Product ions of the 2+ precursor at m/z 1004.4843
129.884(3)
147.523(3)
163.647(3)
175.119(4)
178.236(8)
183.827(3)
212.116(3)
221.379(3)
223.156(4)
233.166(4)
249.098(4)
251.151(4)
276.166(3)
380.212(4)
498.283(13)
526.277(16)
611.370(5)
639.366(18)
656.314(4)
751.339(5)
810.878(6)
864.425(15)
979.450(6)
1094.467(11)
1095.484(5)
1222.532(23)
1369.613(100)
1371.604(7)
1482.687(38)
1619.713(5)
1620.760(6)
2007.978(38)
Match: FLQHIFQDDIAMGSETR
Probability correct: 0.99
Elemental formula: C88H134N24O28S; Theoretical neutral mass: 2006.9520 Da; Explained intensity: 72%; Bonds covered: 9 of 16; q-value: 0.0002
Ions assigned:
129.884(3) ?
147.523(3) ?
163.647(3) ?
175.119(4) y1
178.236(8) ?
183.827(3) ?
212.116(3) ?
221.379(3) ?
223.156(4) int(HI-CO)
233.166(4) a2
249.098(4) ?
251.151(4) int(HI)
276.166(3) y2
380.212(4) ?
498.283(13) a4
526.277(16) b4
611.370(5) a5
639.366(18) b5
656.314(4) ?
751.339(5) y7
810.878(6) ?
864.425(15) y8
979.450(6) y9
1094.467(11) y10
1095.484(5) ?
1222.532(23) y11
1369.613(100) y12
1371.604(7) ?
1482.687(38) y13
1619.713(5) ?
1620.760(6) ?
2007.978(38) ?

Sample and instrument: Species listed for the study: Spodoptera frugiperda and Trichoplusia ni. Experimental condition: strain: High Five; material: cells; extract: tryptic peptides, high pH reversed-phase prefractionated; method: MaxQuant Andromeda peak list, HCD FTMS. Protein digestion was performed with trypsin. The software merged each recognised isotope cluster into one peak at charge 1.